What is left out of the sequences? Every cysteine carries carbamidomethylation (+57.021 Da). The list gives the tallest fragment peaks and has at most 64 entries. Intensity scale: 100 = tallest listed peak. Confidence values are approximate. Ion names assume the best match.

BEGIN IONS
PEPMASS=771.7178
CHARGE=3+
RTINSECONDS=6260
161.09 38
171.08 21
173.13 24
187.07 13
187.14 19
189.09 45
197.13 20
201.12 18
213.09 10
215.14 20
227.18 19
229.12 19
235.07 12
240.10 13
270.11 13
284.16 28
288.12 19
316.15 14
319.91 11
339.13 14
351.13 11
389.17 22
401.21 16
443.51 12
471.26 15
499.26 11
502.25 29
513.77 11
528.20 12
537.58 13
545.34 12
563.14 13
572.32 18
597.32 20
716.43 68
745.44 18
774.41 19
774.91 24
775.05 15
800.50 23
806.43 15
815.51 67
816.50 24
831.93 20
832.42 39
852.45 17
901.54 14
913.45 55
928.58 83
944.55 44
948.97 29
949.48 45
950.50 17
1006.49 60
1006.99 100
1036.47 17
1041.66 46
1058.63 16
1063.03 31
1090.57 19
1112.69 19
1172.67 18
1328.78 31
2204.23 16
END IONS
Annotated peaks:
mz,ion
545.34,y4
944.55,y8
774.41,y13++
831.93,y14++
913.45,y15++
948.97,y16++
1006.49,y17++
1063.03,y18++
189.09,b2
171.08,b2-H2O
284.16,b3-H2O
161.09,a2
316.15,internal-SID
774.91,y13++ isotope
832.42,y14++ isotope
949.48,y16++ isotope
1006.99,y17++ isotope
Rank 1: TSIDAYDNFDNISLAQRLEK
Confidence: 0.90
Modifications: none; Molecular formula: C100H157N27O36; Mass error: +1.3 ppm; Matched intensity: 39%; Neutral mass: 2312.132 Da; Order not shown by the fragments: T1-S2, N8-I12, S13-Q16, R17-K20

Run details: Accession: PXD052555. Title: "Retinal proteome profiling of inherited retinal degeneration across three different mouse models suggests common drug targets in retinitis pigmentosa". The sample was sourced from Mus musculus. For digestion, trypsin was used. Fragmentation: HCD; instrument: Q Exactive.